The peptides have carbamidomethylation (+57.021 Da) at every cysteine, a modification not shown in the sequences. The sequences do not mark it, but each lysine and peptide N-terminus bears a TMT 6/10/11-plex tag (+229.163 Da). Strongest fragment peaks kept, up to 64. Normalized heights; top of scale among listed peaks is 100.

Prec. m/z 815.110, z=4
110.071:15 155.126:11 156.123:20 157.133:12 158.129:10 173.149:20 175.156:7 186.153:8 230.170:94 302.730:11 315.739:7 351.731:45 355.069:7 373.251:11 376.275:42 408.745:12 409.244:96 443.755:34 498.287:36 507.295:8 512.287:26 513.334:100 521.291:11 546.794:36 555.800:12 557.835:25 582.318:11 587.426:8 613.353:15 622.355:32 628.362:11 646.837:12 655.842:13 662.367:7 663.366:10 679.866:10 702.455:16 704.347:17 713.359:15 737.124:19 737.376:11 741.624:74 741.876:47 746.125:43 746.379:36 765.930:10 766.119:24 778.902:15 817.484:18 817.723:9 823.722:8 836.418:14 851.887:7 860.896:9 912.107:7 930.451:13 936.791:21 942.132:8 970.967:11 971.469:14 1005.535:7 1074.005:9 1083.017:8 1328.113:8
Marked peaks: [(376.28, "y1"), (513.33, "y2"), (628.36, "y3"), (557.84, "y5++"), (622.36, "y6++"), (679.87, "y7++"), (587.43, "b1"), (702.46, "b2"), (351.73, "b2++"), (817.48, "b3"), (409.24, "b3++"), (613.35, "y6-H2O++"), (778.90, "y9-H3PO4++"), (836.42, "y10-H3PO4++"), (443.76, "b4-H3PO4++"), (512.29, "b5-H3PO4++"), (110.07, "immonium H"), (230.17, "intact tag")]
Best hit: KDDS[+79.9663]HS[+79.9663]AEDS[+79.9663]EDEKEDHK
Match confidence: 85%
Other candidates: none found
Modifications: phosphorylation on S4, phosphorylation on S6 and phosphorylation on S10 | Calculated monoisotopic mass: 3256.4023 Da | Intensity explained: 46% | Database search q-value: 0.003 | Source protein: Nuclear ubiquitous casein and cyclin-dependent kinase substrate 1 (NUCKS1, Q9H1E3) | Location: 70-87 | Organism: Homo sapiens | Observed mass: 3256.411 Da

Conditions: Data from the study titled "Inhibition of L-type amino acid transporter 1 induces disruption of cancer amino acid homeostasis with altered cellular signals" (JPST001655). The sample material stems from Homo sapiens. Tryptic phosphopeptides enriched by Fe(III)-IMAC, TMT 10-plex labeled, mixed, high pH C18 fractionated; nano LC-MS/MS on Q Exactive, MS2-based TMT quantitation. Sample conditions: material: biliary tract cancer cells; strain: KKU-100; time: 15 min; extract: Fe(III)-IMAC phosphopeptide enrichment. Cleaved with trypsin. MS/MS acquired on Q Exactive.